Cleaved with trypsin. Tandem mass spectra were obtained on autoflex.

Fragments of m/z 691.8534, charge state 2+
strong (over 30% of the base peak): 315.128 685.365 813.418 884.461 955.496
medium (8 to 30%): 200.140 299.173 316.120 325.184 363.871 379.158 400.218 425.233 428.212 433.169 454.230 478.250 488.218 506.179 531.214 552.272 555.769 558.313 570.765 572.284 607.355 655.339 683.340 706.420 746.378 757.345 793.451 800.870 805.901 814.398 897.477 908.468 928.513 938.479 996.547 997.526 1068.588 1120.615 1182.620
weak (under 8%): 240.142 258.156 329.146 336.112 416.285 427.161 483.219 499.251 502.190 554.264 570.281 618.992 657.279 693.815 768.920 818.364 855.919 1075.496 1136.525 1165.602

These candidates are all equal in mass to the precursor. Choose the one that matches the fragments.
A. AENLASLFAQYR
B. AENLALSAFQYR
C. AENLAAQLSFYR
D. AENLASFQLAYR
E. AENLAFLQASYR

Result: C, AENLAAQLSFYR. For the b and y ions, the match counts are 8 for A, 8 for B, 12 for C, 8 for D and 8 for E.

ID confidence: 0.99
Interpreted peaks:
* 572.284 = y4+
* 685.365 = y5+
* 813.418 = y6+
* 884.461 = y7+
* 955.496 = y8+
* 478.250 = y8++
* 1068.588 = y9+
* 1182.620 = y10+
* 315.128 = b3+
* 428.212 = b4+
* 499.251 = b5+
* 570.281 = b6+
* 554.264 = y4-H2O+
* 938.479 = y8-NH3+
* 1165.602 = y10-NH3+
* 552.272 = b6-H2O+
* 400.218 = a4+
* 683.340 = precursor-NH3++
* 299.173 = internal NLA